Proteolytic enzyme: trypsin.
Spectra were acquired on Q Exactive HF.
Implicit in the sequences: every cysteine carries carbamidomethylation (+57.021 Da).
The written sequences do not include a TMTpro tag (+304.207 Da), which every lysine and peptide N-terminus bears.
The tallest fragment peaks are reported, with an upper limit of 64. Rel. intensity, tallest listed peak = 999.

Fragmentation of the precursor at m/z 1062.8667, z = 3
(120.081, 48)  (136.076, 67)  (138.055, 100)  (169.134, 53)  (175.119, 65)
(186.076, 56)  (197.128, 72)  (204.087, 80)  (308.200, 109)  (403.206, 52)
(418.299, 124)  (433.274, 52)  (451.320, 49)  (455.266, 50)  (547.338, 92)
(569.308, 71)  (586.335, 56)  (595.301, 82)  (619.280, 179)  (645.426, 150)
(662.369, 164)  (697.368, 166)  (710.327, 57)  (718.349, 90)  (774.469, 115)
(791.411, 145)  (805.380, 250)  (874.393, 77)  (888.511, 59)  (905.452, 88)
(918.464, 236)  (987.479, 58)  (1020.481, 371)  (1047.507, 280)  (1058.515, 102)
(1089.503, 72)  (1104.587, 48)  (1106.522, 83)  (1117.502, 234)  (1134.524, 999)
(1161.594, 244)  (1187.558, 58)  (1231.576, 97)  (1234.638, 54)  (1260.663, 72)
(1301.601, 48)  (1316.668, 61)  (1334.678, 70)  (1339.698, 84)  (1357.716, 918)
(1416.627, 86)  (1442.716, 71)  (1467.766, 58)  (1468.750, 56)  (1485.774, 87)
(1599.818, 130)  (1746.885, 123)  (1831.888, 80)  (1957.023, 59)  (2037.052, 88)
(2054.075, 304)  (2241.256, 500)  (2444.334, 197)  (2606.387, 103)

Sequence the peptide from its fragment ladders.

Neutral precursor mass: 3185.578 Da, from m/z 1062.8667 at charge 3+.

y ladder, starting at 19.018 for water plus a proton, read from the C-terminus:
y1 175.119: +156.101 = R
y3 403.206: +228.087 = possibly M + P, or N + N
y5 619.280: +216.074 = possibly D + T, or E + S
y6 718.349: +99.069 = V
y7 805.380: +87.031 = S
y8 918.464: +113.084 = L/I
y9 1047.507: +129.043 = E
From the final y ion to the whole peptide (MH+): 2139.08 = a gap, not read here

b ladder, starting at 1.007 for a proton, read from the N-terminus:
b1 418.299: +417.292 = L/I with the terminal +304.21
b2 547.338: +129.039 = E
b3 662.369: +115.031 = D
b4 791.411: +129.042 = E
b5 905.452: +114.041 = N
b6 1020.481: +115.029 = D
b7 1134.524: +114.043 = N
b8 1231.576: +97.052 = P

Between the cleavages of b 1231.576 and y 1047.507, by the precursor mass: 908.51 = a gap, not read here

That gives LEDENDNP<908.51>ELSV<216.074><228.087>R; these steps do not settle the rest. I and L are not distinguished.

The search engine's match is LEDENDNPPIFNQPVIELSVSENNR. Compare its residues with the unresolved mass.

908.51 = PIFNQPVI (calculated 908.512)
216.074 = SE (calculated 216.075)
228.087 = NN (calculated 228.086)
Whole peptide: calculated 3185.580 Da, measured 3185.578.

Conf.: 99%
Fragment annotation:
m/z 120.081: F immonium
m/z 169.134: int. PV-CO
m/z 175.119: y(1)
m/z 197.128: int. PV
m/z 308.200: int. PPI
m/z 403.206: y(3)
m/z 418.299: b(1)
m/z 455.266: int. PPIF
m/z 547.338: b(2)
m/z 569.308: int. PPIFN
m/z 619.280: y(5)
m/z 662.369: b(3)
m/z 697.368: int. PPIFNQ
m/z 718.349: y(6)
m/z 791.411: b(4)
m/z 805.380: y(7)
m/z 905.452: b(5)
m/z 918.464: y(8)
m/z 1020.481: b(6)
m/z 1047.507: y(9)
m/z 1106.522: a(7)
m/z 1117.502: b(7)-NH3
m/z 1134.524: b(7)
m/z 1231.576: b(8)
m/z 1339.698: y(12)-NH3